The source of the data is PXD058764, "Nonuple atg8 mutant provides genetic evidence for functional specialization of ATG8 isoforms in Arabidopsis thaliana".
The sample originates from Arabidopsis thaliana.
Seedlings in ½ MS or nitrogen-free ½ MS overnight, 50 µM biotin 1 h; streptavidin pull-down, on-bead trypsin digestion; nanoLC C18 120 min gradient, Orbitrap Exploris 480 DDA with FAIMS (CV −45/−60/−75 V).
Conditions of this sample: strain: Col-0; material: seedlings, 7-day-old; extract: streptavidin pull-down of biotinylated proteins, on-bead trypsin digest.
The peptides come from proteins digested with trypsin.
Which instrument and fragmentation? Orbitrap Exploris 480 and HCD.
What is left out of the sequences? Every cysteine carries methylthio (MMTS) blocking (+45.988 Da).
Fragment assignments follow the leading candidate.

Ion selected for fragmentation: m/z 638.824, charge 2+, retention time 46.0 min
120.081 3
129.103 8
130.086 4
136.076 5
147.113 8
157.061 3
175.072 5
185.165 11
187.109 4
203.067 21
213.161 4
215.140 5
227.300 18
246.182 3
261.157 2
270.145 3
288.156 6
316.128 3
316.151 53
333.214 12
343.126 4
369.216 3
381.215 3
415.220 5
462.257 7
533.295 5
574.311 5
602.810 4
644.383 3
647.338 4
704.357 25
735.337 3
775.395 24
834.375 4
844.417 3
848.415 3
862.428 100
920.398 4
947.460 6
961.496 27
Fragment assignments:
862.43  y9
316.15  b3
961.50  y10
704.36  y7
775.40  y8
203.07  b2
333.21  y3
185.17  int LV-CO
147.11  y1
129.10  y1-H2O
462.26  y4
288.16  a3
415.22  b4
533.30  y5
175.07  a2
213.16  int LV
647.34  y6
187.11  int VS
130.09  y1-NH3
246.18  y2
844.42  y9-H2O
Top candidate: SDLVSAGNAESVK
Chance of being right: 99%
Modifications: none
Calculated mass: 1275.6307 Da
Cleavages seen: 11 of 12
Residues the ladder does not order: S1-D2